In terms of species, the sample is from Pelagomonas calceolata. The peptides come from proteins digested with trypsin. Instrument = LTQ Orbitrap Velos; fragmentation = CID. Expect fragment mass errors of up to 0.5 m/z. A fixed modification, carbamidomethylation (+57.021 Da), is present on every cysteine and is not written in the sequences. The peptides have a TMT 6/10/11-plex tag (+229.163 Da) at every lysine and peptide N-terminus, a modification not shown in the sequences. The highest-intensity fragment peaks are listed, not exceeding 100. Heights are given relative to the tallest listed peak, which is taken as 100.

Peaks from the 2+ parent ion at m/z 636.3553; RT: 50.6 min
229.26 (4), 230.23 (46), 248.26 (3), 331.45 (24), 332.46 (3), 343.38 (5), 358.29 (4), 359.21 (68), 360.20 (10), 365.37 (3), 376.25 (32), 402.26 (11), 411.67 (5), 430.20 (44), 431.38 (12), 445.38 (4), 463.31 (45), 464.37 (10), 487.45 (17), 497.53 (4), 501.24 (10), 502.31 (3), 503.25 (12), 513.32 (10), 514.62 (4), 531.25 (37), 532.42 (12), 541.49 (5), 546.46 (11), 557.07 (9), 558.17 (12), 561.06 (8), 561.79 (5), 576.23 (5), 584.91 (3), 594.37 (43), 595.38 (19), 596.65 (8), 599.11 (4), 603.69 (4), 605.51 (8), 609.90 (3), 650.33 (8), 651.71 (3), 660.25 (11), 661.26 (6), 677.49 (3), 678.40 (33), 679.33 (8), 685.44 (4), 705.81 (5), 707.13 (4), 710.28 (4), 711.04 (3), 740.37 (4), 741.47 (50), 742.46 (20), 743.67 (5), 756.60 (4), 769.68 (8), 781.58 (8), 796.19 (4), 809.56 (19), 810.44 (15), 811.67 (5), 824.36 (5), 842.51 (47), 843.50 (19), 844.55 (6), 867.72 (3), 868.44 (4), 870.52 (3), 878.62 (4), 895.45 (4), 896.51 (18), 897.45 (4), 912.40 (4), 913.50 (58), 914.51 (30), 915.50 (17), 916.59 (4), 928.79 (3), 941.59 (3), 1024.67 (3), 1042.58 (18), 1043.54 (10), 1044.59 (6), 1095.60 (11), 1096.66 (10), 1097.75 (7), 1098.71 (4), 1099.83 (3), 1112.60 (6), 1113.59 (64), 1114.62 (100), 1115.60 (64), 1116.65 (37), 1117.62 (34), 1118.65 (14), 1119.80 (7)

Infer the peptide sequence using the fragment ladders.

Since the precursor at m/z 636.3553 has charge 2+, its neutral mass is 1270.696 Da.

y series | from C-terminus | start H2O + H+ (19.018):
y1 376.25: +357.23 = K(+229.16)
y2 463.31: +87.06 = S
y3 594.37: +131.06 = M
y4 741.47: +147.10 = F
y5 842.51: +101.04 = T
y6 913.50: +70.99 = A
Mass difference, last y ion to MH+: 358.20 = E with the terminal +229.16

The b ladder begins at 1.007 (a proton) and is read from the N-terminus:
b1 359.21: +358.20 = E with the terminal +229.16
b2 430.20: +70.99 = A
b3 531.25: +101.05 = T
b4 678.40: +147.15 = F
b5 809.56: +131.16 = M
Whole peptide (MH+, less water) minus the last b ion: 444.13 = a gap that may be K(+229.16) + S (this step gives no order)

The matching sequence is EATFMSK, which has a calculated mass of 1270.700 Da.

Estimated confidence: 99%
Interpreted peaks: y1 (376.25); y2 (463.31); y3 (594.37); y4 (741.47); y5 (842.51); y6 (913.50); b1 (359.21); b2 (430.20); b3 (531.25); b4 (678.40); b5 (809.56); y1-H2O (358.29); y2-H2O (445.38); y6-H2O (895.45); b3-H2O (513.32); a2 (402.26); a3 (503.25); a6 (868.44); b6 or y6-NH3 (896.51); b1 13C (360.20); b2 13C (431.38); y2 13C (464.37); b3 13C (532.42); y3 13C (595.38); b4 13C (679.33); y4 13C (742.46); y5 13C (843.50); y6 13C (914.51)